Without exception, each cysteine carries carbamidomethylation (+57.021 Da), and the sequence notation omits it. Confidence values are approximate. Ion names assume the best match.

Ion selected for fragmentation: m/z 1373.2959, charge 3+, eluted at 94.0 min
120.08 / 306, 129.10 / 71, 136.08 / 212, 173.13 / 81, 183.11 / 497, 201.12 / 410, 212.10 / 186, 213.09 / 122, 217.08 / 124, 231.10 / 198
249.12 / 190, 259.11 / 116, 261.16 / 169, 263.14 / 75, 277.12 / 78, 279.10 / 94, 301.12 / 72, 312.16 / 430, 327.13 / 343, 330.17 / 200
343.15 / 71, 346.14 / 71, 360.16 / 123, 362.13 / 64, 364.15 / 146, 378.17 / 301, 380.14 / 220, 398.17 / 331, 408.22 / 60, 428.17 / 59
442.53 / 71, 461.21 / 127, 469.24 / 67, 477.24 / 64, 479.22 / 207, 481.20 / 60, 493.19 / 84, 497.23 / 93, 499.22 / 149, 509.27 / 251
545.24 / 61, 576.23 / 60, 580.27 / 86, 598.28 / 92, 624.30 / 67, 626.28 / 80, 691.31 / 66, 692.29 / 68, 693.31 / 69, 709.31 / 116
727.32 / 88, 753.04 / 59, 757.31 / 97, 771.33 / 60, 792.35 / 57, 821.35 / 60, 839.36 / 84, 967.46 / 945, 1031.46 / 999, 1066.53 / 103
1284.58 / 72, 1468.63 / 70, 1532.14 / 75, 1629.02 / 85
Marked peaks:
m/z 261.16: y2+ +NK
m/z 408.22: y3+ +F
m/z 509.27: y4+ +T
m/z 624.30: y5+ +D
m/z 771.33: y6+ +M[Oxidation]
m/z 1031.46: y8+ +PY
m/z 201.12: b2+ +VT
m/z 330.17: b3+ +E
m/z 477.24: b4+ +F
m/z 693.31: b6+ +TD
m/z 129.10: y1-H2O+
m/z 967.46: y8-CH4SO+
m/z 183.11: b2-H2O+
m/z 312.16: b3-H2O+
m/z 173.13: a2+
m/z 301.12: internal NDA
m/z 327.13: internal PND
m/z 346.14: internal FTD-H2O
m/z 360.16: internal TEF-H2O
m/z 362.13: internal TDY-H2O
m/z 364.15: internal FTD
m/z 378.17: internal TEF
m/z 380.14: internal TDY
m/z 398.17: internal PNDA
m/z 479.22: internal TEFT
m/z 493.19: internal EFTD
m/z 497.23: internal PNDAV
m/z 626.28: internal PNDAVE
m/z 120.08: F immonium
m/z 136.08: Y immonium
Best hit: VTEFTDYVTPNDAVETGEQFANFFQHVPYM[Oxidation]DTFNK (confidence 0.90)
Precursor error: +7.2 ppm
Share of listed intensity explained: 69%
Bonds covered: 10 of 34
Protein: Lipoprotein (HMPREF9195_02372, A0AA87NN64)
Position in protein: 60-94
Neutral mass: 4116.866 Da
Order taken from the database: V1-T2, T5-D6, Y7-V27, P28-Y29, N34-K35

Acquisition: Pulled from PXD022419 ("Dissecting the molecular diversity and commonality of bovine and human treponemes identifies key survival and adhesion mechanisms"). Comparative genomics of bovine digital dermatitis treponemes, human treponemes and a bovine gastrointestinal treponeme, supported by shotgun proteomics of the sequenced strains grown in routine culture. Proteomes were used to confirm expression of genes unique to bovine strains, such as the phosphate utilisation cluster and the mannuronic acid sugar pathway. Experimental condition: organism: Treponema sp. T19; material: cell pellet. The proteins had been digested by trypsin. Instrument for these spectra: Q Exactive.